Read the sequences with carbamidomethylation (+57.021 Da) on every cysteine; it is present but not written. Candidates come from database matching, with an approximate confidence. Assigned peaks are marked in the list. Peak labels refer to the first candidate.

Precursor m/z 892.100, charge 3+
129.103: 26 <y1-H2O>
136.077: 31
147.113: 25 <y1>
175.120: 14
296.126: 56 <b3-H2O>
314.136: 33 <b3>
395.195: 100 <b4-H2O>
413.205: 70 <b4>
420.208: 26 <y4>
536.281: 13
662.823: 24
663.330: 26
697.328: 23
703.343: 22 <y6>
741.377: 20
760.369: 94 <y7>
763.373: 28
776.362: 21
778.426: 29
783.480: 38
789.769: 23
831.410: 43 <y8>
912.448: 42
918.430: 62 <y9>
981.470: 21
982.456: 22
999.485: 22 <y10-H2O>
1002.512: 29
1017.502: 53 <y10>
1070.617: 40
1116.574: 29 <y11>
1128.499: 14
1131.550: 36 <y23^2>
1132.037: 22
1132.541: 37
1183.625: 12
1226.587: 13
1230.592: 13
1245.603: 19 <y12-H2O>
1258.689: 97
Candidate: DPTVPGPTSSATNVSM[+15.9949]VVSAGPWSGEK
Conf.: highly likely, 90%
Elemental formula: C114H180N30O42S | Theoretical neutral mass: 2673.2592 Da | Explained intensity: 52% | Protein's organism: Homo sapiens | Residues whose order the peaks leave open: D1-T3, P5-M16, P22-W23, S24-E26

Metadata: The analysed material came from Homo sapiens. Protease used: trypsin. Ion dissociation was performed by HCD.